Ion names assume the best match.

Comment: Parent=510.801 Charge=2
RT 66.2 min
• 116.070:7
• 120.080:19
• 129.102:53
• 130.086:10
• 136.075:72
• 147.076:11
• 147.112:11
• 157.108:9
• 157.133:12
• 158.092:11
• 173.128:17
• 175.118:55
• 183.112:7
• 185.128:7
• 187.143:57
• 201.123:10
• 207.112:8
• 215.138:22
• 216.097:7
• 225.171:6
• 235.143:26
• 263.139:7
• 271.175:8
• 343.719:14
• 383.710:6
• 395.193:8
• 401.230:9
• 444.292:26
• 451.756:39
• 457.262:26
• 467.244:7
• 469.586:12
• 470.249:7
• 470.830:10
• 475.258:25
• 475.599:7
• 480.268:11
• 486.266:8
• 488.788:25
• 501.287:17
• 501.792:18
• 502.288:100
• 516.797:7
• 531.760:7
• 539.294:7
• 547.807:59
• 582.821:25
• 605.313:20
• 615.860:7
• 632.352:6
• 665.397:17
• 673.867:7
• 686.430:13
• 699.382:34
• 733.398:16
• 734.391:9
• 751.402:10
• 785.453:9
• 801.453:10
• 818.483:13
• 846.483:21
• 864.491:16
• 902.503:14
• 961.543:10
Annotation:
| m/z | ion |
|---|---|
| 120.080 | Imm-F |
| 157.108 | y1-H2O |
| 158.092 | y1-NH3 |
| 175.118 | y1 |
| 271.175 | y2-NH3 |
| 501.792 | p-H2O 2+ |
| 502.288 | p-NH3 2+ |
| 632.352 | b5 |
| 733.398 | b6 |
| 734.391 | y6-NH3 |
| 751.402 | y6 |
| 818.483 | a7 |
| 846.483 | b7 |
| 864.491 | y7 |
Match: RLNFTTLR [very high]
PTMs: none
Theoretical neutral mass: 1019.5876 Da
Intensity explained: 27%
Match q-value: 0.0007
Observed mass: 1019.587 Da
Order not fixed by the main ion series: N3-T5

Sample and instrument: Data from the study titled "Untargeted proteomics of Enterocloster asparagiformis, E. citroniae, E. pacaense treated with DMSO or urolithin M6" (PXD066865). Recorded for this sample: material: cell lysate; treatment: vehicle (DMSO); time: 4 h. The protease here was trypsin. For these measurements the instrument was Orbitrap Fusion.